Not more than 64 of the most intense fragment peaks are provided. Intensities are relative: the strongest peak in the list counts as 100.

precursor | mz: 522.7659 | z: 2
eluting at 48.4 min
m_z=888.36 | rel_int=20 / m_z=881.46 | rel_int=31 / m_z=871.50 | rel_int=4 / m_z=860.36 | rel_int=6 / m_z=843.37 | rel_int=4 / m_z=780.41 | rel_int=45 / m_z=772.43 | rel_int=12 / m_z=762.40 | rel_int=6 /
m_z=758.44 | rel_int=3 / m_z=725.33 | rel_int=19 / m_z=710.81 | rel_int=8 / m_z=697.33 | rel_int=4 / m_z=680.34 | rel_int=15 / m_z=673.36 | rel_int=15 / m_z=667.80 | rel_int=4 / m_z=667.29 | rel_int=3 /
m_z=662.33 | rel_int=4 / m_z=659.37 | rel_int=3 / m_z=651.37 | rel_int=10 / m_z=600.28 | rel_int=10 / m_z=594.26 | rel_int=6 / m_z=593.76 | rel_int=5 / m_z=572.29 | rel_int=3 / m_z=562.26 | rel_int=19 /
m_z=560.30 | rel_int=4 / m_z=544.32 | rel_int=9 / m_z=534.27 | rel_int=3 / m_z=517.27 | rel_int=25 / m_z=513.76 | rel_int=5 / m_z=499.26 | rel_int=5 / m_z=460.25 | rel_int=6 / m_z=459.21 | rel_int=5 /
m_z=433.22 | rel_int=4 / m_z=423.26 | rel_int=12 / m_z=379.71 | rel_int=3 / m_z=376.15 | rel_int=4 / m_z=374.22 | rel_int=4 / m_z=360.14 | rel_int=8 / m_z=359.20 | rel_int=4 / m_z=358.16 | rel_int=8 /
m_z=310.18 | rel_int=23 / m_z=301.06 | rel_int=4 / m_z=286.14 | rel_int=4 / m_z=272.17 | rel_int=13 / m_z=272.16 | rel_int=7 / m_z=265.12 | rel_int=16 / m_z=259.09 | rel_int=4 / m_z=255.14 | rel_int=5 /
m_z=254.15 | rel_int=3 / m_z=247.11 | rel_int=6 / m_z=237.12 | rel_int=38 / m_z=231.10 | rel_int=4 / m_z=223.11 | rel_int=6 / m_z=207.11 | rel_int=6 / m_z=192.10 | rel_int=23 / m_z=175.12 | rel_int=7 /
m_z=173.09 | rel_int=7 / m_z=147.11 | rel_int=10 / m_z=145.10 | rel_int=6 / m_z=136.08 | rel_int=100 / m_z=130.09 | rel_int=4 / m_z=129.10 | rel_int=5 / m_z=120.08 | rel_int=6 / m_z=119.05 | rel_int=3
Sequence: YTEEVIYK (confidence 99%)
Chemical formula: C49H73N9O16
Calculated monoisotopic mass: 1043.5175 Da
Intensity explained: 50%
Measured neutral mass: 1043.517 Da
Stretches of unproven order: E4-V5
Annotation: 129.10 = y1-H2O; 130.09 = y1-NH3; 136.08 = Imm-Y; 147.11 = y1; 231.10 = internal TE; 237.12 = a2; 247.11 = b2-H2O; 259.09 = internal EE; 265.12 = b2; 310.18 = y2; 358.16 = internal EEV; 360.14 = internal TEE; 376.15 = b3-H2O; 423.26 = y3; 459.21 = internal TEEV; 513.76 = parent-H2O^2; 651.37 = y5; 762.40 = y6-H2O; 780.41 = y6; 881.46 = y7
Probably mixed in: TAVVEGLAQR (2+), giving 173.09 = b2; 175.12 = y1; 272.16 = b3; 374.22 = y3; 544.32 = y5; 673.36 = y6; 772.43 = y7; 871.50 = y8

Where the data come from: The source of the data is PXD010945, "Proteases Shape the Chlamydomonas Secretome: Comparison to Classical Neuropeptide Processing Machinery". The sample was sourced from Chlamydomonas reinhardtii. Sample conditions: material: soluble secretome of mating gametes; extract: SDS-PAGE gel slice, tryptic digest. Digestion of the proteins employed trypsin. Measured on Orbitrap Fusion.